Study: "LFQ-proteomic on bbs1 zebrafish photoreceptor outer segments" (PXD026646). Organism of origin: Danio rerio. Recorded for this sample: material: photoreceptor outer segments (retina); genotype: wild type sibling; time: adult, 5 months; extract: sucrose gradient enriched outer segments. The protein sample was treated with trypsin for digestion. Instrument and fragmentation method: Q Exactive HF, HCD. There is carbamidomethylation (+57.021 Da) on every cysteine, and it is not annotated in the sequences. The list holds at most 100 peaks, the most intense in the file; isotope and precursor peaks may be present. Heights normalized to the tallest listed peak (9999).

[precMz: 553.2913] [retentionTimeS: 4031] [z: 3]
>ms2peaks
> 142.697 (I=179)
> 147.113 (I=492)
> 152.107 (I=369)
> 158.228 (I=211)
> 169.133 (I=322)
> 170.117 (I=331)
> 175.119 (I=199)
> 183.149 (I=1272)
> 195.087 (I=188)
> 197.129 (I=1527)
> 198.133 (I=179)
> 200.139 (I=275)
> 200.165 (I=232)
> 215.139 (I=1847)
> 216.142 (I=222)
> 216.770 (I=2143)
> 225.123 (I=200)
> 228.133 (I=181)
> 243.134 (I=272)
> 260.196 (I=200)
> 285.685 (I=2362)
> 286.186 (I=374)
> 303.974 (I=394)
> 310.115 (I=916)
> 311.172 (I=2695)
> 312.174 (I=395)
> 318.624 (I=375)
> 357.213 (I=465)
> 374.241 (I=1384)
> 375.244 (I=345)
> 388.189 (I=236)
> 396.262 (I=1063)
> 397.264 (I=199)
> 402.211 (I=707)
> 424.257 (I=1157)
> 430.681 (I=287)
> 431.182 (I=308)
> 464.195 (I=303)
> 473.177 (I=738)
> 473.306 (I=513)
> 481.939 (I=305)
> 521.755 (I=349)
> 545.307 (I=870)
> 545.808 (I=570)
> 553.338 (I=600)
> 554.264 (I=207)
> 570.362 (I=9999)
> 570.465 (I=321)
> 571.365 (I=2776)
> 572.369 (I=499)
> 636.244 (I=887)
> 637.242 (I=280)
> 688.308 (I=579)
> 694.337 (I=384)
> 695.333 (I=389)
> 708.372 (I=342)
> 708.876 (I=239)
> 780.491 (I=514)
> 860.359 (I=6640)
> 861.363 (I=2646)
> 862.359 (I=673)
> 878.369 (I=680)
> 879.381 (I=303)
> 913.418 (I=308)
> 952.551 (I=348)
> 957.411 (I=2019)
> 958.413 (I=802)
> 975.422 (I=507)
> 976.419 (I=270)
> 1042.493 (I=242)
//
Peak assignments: 147.113 y1, 260.196 y2, 374.241 y3, 473.306 y4, 570.362 y5, 285.685 y5^2+, 952.551 y9, 545.307 y10^2+, 708.372 y12^2+, 243.134 b2, 878.369 b7, 975.422 b8, 357.213 y3-NH3, 225.123 b2-H2O, 388.189 b3-H2O, 688.308 b5-H2O, 860.359 b7-H2O, 430.681 b7-H2O^2+, 957.411 b8-H2O, 215.139 a2, 169.133 internal PV-CO, 195.087 internal HG, 197.129 internal PV, 200.139 internal NI-CO, 228.133 internal NI, 310.115 internal HGD, 311.172 internal PVN, 424.257 internal IPVN, 464.195 internal YYH, 473.177 internal YHGD, 198.133 internal PV isotope, 216.142 a2 isotope, 286.186 y5^2+ isotope, 312.174 internal PVN isotope, 375.244 y3 isotope, 431.182 b7-H2O^2+ isotope, 545.808 y10^2+ isotope, 571.365 y5 isotope, 572.369 y5 2nd isotope, 708.876 y12^2+ isotope, 861.363 b7-H2O isotope, 862.359 b7-H2O 2nd isotope, 958.413 b8-H2O isotope, 976.419 b8 isotope
Leading candidate: EIYYHGDPIPVNIK (near certain)
Calculated monoisotopic mass: 1656.8512 Da
Error: +0.6 ppm
Backbone bonds with an ion: 10 of 13
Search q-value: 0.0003
Source protein: Arrestin 3a, retinal (X-arrestin) isoform X1 (arr3a, A0AC58GJK7)
Residues: 274-287
Species: Danio rerio
Measured neutral mass: 1656.852 Da
Residues the ladder does not order: E1-I2, G6-D7